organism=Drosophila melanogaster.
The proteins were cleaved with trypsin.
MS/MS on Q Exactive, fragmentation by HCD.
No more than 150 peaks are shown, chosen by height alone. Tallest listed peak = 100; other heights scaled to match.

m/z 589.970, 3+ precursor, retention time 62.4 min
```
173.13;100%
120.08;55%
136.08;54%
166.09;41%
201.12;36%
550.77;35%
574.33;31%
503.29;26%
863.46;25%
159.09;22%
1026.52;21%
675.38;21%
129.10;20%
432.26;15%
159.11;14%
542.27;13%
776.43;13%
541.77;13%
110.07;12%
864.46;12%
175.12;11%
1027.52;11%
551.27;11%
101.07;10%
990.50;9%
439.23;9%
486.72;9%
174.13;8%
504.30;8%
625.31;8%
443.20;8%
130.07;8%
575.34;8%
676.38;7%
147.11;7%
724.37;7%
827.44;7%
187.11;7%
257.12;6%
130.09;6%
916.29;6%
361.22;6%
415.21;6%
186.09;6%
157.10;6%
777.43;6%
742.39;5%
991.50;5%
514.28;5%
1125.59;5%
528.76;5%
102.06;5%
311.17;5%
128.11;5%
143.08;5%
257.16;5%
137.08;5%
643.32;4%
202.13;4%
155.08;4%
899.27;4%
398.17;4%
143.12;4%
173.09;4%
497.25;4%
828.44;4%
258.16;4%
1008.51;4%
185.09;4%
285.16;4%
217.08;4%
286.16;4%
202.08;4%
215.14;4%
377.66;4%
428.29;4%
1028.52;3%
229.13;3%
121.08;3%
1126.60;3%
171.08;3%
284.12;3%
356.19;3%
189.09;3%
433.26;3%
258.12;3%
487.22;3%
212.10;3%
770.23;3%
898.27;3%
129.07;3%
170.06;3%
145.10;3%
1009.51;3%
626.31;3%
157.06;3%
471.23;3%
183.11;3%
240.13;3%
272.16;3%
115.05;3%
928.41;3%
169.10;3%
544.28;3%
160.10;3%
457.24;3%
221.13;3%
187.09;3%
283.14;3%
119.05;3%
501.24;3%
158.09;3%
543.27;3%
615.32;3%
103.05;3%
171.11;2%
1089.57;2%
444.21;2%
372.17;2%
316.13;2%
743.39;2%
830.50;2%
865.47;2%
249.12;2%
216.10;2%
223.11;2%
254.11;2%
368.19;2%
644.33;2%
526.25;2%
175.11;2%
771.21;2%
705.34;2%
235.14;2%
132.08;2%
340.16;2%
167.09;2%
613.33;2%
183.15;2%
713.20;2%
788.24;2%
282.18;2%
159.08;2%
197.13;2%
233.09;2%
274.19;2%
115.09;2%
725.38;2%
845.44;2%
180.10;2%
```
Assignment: TVAGGAWVYSTTAAASVR
Estimated confidence: confident
Mods: none
Elemental formula: C78H122N22O25
Calculated monoisotopic mass: 1766.8951 Da
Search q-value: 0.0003
Fragment assignments: 101.07 is int AG-28 | 115.05 is int GG | 115.09 is int AA-28 | 129.07 is int AG | 136.08 is Imm-Y | 137.08 is Imm-Y 13C | 143.08 is int AA | 143.12 is int VA-28 | 158.09 is y1-17 | 159.08 is int AS | 159.09 is Imm-W | 159.11 is int SV-28 | 160.10 is Imm-W 13C | 169.10 is int SV-18 | 171.08 is int ST-18 | 171.11 is int VA | 173.13 is a2 | 174.13 is a2 13C | 175.12 is y1 | 183.11 is b2-18 | 186.09 is int AGG | 187.11 is int SV | 189.09 is int ST | 201.12 is b2 | 202.13 is b2 13C | 257.12 is int AGGA | 257.16 is y2-17 | 258.12 is int AW | 272.16 is b3 | 274.19 is y2 | 285.16 is int VAGG | 286.16 is int WV | 311.17 is b4-18 | 361.22 is y3 | 368.19 is b5-18 | 372.17 is int GGAW | 432.26 is y4 | 433.26 is y4 13C | 439.23 is b6-18 | 457.24 is b6 | 503.29 is y5 | 504.30 is y5 13C | 574.33 is y6 | 575.34 is y6 13C | 615.32 is a7 | 625.31 is b7-18 | 626.31 is b7-18 13C | 643.32 is b7 | 644.33 is b7 13C | 675.38 is y7 | 676.38 is y7 13C | 724.37 is b8-18 | 725.38 is b8-18 13C | 742.39 is b8 | 743.39 is b8 13C | 776.43 is y8 | 777.43 is y8 13C | 845.44 is y9-18 | 863.46 is y9 | 864.46 is y9 13C | 865.47 is y9 13C2 | 1008.51 is y10-18 | 1009.51 is y10-18 13C | 1026.52 is y10 | 1027.52 is y10 13C | 1028.52 is y10 13C2 | 1125.59 is y11 | 1126.60 is y11 13C